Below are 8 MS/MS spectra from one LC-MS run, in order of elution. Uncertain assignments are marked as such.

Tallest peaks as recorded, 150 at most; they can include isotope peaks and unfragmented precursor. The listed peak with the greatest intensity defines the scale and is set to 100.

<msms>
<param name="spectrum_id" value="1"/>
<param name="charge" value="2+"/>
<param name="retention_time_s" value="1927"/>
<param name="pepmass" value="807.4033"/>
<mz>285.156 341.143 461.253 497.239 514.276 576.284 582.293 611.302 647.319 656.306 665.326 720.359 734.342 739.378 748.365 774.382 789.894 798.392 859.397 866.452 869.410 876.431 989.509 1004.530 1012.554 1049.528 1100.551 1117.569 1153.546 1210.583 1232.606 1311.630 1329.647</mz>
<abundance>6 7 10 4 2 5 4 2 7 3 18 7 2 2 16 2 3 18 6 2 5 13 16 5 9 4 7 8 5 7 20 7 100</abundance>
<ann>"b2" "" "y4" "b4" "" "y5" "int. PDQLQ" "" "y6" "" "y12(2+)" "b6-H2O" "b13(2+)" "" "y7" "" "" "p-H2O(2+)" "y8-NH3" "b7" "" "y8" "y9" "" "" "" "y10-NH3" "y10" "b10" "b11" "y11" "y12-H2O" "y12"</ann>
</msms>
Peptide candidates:
- [Formyl]-KQPDQLQTADGWAK: 70%
- K[Formyl]QPDQLQTADGWAK: 15%
The site of the modification is ambiguous.

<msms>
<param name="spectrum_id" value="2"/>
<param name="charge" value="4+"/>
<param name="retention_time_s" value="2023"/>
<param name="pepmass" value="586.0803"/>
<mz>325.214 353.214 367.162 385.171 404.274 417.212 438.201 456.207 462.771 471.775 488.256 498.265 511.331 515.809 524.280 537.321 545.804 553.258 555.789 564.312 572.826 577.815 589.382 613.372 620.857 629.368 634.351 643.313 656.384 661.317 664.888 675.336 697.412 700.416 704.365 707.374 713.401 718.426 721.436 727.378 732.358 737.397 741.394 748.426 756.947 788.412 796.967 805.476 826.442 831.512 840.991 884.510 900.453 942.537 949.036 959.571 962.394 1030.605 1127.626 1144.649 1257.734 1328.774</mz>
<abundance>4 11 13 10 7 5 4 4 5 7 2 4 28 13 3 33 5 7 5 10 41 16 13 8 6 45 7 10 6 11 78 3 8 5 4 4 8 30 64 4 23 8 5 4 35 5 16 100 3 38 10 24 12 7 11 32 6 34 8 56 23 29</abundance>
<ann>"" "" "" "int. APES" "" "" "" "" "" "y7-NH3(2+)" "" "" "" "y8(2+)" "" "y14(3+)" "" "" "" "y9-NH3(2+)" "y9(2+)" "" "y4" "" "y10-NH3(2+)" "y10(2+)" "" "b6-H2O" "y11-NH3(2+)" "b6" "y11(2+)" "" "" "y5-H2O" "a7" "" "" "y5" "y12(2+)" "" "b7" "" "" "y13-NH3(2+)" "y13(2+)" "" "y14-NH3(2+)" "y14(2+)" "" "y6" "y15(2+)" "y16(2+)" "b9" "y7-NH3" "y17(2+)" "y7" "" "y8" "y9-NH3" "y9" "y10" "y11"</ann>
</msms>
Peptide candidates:
- LYAPESAPALALNAQIEK[Carbamidomethyl]TKR: 35%
- LYAPESAPALALNAQIEKTK[Carbamidomethyl]R: 35%
- other: 30%
The site of the modification is ambiguous.

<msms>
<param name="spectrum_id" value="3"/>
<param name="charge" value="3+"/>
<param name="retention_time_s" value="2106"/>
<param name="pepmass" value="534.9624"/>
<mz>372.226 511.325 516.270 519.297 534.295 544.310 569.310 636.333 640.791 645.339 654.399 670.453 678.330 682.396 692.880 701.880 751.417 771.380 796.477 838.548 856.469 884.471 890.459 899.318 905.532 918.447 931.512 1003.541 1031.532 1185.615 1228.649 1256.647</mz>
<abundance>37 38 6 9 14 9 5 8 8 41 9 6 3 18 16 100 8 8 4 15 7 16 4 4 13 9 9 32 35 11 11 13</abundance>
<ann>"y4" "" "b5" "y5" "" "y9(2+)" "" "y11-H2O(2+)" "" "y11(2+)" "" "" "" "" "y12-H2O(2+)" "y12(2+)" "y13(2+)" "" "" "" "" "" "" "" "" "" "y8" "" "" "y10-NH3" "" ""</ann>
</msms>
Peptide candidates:
- TVISDRPLW[Oxidation]FPGAK: 55%
- TVISDRP[Oxidation]LWFPGAK: 15%
- other: 30%
The site of the modification is ambiguous.

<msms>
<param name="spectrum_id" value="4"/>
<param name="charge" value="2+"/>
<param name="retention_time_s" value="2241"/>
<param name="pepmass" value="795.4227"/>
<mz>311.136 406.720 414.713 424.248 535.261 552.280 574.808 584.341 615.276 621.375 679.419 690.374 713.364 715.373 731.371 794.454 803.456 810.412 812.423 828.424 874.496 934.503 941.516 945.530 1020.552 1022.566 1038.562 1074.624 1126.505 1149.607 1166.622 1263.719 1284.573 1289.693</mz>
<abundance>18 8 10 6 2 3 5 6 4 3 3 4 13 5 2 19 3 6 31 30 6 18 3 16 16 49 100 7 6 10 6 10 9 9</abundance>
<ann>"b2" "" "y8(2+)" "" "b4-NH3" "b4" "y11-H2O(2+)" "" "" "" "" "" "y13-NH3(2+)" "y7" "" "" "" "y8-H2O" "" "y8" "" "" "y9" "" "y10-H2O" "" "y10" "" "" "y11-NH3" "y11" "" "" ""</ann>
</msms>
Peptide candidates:
- FYLQPLP[Oxidation]PTEAAAR: 20%
- FYLQPLPP[Oxidation]TEAAAR: 20%
- other: 60%
The site of the modification is ambiguous.

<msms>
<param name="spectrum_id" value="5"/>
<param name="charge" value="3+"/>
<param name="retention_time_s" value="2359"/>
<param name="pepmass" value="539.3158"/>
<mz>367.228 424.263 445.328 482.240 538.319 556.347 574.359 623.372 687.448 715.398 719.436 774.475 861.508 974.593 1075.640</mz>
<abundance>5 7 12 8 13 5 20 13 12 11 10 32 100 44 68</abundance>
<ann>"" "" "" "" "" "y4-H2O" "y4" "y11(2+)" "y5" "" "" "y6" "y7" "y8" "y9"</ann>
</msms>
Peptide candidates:
- AEGLGLTLSSLEK[Carbamidomethyl]LK: 55%
- AEGLGLTLSSLE[Carbamidomethyl]KLK: 10%
- AEGLGLTLSSLEKLK[Carbamidomethyl]: 5%
- other: 30%
The site of the modification is ambiguous.

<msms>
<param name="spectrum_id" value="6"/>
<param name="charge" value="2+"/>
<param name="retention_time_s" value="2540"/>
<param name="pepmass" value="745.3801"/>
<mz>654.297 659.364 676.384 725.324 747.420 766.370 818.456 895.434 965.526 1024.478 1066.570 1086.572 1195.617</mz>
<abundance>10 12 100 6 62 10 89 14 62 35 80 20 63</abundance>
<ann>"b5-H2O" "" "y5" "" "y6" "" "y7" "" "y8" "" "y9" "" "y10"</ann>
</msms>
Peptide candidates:
- FFETFAAPFTK[Formyl]R: 70%
- FFETFAAPFT[Formyl]KR: 15%
The site of the modification is ambiguous.

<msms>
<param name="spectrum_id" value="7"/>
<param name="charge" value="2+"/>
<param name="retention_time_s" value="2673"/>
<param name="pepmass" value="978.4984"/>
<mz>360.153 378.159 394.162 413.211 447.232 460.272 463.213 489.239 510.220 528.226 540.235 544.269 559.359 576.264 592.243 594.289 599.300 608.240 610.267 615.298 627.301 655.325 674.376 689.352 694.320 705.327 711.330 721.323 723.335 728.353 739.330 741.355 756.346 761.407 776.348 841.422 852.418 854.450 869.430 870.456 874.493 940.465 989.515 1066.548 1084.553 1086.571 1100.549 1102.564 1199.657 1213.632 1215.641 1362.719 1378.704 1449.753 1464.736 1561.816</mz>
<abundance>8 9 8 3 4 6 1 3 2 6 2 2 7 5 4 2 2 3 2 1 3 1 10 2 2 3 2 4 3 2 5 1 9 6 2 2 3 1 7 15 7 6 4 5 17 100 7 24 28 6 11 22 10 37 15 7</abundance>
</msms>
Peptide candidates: unknown

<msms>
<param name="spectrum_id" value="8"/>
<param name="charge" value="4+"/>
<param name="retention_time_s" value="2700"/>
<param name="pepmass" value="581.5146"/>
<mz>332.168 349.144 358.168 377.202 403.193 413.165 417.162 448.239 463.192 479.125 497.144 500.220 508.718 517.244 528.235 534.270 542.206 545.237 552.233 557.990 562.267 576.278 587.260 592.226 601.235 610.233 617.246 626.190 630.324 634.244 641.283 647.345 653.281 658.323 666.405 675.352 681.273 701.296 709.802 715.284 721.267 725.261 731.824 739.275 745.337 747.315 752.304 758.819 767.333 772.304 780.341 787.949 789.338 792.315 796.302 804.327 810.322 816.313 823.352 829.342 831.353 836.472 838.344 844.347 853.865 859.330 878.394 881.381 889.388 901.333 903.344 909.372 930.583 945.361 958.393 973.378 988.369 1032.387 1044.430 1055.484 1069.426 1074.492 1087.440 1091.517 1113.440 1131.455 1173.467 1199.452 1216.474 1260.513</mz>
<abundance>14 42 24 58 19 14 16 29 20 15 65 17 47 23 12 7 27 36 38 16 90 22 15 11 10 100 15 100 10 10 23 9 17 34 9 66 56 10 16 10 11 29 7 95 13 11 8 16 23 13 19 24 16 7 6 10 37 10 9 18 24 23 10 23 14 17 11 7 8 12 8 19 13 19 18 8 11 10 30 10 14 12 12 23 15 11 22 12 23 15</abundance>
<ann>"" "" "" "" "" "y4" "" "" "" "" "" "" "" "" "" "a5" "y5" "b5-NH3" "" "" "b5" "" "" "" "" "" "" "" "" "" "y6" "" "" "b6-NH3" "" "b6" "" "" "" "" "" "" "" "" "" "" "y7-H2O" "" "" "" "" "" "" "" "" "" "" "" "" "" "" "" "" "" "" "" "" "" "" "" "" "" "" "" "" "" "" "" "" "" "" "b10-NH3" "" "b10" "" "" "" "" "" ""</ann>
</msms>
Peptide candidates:
- VNYANISTNNYALDEVEEVAA with an aluminium ion in place of three protons (+23.958 Da) (unlocalised): 40%
- other: 60%

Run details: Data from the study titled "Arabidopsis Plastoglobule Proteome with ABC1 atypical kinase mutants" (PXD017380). The sample under study is from Arabidopsis thaliana. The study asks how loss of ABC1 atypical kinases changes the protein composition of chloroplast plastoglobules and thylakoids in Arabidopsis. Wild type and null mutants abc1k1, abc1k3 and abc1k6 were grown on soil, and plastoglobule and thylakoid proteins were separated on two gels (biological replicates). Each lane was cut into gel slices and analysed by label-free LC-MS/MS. The sample: strain: Col-0; time: 2.5 weeks growth; medium: soil, 16 hour photoperiod. Peptides were produced with trypsin as the protease. Note that the instrument was Q Exactive.